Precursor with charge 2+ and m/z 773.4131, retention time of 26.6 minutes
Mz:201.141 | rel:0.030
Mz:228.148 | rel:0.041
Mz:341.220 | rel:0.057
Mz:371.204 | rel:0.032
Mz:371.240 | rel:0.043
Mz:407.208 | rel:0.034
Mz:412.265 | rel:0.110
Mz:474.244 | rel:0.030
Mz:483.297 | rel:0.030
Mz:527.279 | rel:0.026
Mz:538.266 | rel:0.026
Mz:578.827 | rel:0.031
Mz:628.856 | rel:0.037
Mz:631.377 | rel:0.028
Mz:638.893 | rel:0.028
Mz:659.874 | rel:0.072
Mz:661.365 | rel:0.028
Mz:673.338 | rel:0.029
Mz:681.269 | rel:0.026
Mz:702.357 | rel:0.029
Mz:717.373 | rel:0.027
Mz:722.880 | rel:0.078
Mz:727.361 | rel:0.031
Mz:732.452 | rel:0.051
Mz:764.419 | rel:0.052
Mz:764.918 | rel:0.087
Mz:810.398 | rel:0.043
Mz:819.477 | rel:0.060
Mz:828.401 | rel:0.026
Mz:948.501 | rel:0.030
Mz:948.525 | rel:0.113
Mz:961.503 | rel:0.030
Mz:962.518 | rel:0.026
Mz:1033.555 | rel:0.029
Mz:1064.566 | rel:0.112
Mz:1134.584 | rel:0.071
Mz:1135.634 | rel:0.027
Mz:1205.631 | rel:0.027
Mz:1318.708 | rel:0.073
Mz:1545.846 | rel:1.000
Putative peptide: [+57.0215]-GILAADESTGTIGKR
Confidence: likely
Other possibilities: none in contention
Observed mass: 1544.812 Da
Ion assignments:
Mz:201.141 | rel:0.030 | assignment:?
Mz:228.148 | rel:0.041 | assignment:?
Mz:341.220 | rel:0.057 | assignment:b3+
Mz:371.204 | rel:0.032 | assignment:?
Mz:371.240 | rel:0.043 | assignment:?
Mz:407.208 | rel:0.034 | assignment:?
Mz:412.265 | rel:0.110 | assignment:b4+
Mz:474.244 | rel:0.030 | assignment:?
Mz:483.297 | rel:0.030 | assignment:b5+
Mz:527.279 | rel:0.026 | assignment:?
Mz:538.266 | rel:0.026 | assignment:?
Mz:578.827 | rel:0.031 | assignment:?
Mz:628.856 | rel:0.037 | assignment:?
Mz:631.377 | rel:0.028 | assignment:?
Mz:638.893 | rel:0.028 | assignment:?
Mz:659.874 | rel:0.072 | assignment:?
Mz:661.365 | rel:0.028 | assignment:?
Mz:673.338 | rel:0.029 | assignment:?
Mz:681.269 | rel:0.026 | assignment:?
Mz:702.357 | rel:0.029 | assignment:?
Mz:717.373 | rel:0.027 | assignment:?
Mz:722.880 | rel:0.078 | assignment:?
Mz:727.361 | rel:0.031 | assignment:b7+
Mz:732.452 | rel:0.051 | assignment:y7+
Mz:764.419 | rel:0.052 | assignment:precursor-H2O++
Mz:764.918 | rel:0.087 | assignment:precursor-NH3++
Mz:810.398 | rel:0.043 | assignment:?
Mz:819.477 | rel:0.060 | assignment:y8+
Mz:828.401 | rel:0.026 | assignment:?
Mz:948.501 | rel:0.030 | assignment:y9+
Mz:948.525 | rel:0.113 | assignment:?
Mz:961.503 | rel:0.030 | assignment:?
Mz:962.518 | rel:0.026 | assignment:?
Mz:1033.555 | rel:0.029 | assignment:?
Mz:1064.566 | rel:0.112 | assignment:?
Mz:1134.584 | rel:0.071 | assignment:y11+
Mz:1135.634 | rel:0.027 | assignment:?
Mz:1205.631 | rel:0.027 | assignment:y12+
Mz:1318.708 | rel:0.073 | assignment:y13+
Mz:1545.846 | rel:1.000 | assignment:?

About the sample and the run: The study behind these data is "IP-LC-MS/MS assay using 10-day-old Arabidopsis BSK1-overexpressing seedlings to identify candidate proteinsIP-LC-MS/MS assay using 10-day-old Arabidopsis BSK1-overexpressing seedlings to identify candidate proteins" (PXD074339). The sample originates from Arabidopsis thaliana. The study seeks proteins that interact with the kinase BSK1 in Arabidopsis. Conditions of this sample: material: seedlings; time: 10 days; extract: anti-GFP immunoprecipitation. Digestion was done with trypsin. The peptide ions were fragmented by CID; the mass spectrometer was timsTOF Pro.